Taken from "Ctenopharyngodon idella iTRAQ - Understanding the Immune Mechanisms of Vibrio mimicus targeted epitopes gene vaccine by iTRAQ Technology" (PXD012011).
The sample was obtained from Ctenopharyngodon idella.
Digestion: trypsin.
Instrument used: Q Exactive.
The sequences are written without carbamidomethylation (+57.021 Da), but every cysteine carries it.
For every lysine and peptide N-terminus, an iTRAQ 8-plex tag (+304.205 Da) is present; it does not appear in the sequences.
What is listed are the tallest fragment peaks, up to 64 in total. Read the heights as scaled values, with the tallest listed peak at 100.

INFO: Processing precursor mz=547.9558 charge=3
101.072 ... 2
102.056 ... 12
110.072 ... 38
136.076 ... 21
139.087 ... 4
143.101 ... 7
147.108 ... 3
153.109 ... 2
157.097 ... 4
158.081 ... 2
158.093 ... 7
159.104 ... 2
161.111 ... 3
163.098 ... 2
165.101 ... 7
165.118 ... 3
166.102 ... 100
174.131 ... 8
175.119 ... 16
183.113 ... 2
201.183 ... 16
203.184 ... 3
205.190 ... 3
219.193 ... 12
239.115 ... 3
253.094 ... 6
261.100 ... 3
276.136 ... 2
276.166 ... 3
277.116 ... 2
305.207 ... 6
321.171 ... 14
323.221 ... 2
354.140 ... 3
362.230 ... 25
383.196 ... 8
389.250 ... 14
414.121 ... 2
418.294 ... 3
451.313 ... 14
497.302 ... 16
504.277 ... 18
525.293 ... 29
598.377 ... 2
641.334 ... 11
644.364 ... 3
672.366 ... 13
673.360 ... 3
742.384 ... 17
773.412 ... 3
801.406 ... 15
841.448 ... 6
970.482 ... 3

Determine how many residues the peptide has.
11 residues long.

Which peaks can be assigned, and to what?
Imm-E: 102.056
Imm-H: 110.072
Imm-Y: 136.076
y1-NH3: 158.093
y1: 175.119
internal-TH: 239.115
internal-HD: 253.094
y2: 276.166
internal-FE: 277.116
y5++: 321.171
internal-THD: 354.140
b1: 362.230
y3: 389.250
a2: 497.302
y4: 504.277
b2: 525.293
y5: 641.334
a3: 644.364
b3: 672.366
y6: 742.384
a4: 773.412
b4: 801.406
y7: 841.448
y8: 970.482

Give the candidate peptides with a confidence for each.
  GYFEVTHDITR (0.99)

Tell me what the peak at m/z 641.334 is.
Ion y5 is the peak at m/z 641.334: the last 5 residues (HDITR), charge 1+.

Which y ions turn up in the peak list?
y1, y2, y3, y4, y5, y6, y7 and y8.

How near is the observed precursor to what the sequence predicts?
The m/z calculates to 547.9561, so the error is -0.6 ppm.

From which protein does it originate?
Catalase (CAT, P00432, Bos taurus), residues 83 to 93; it is shared, with other genes numbering 1.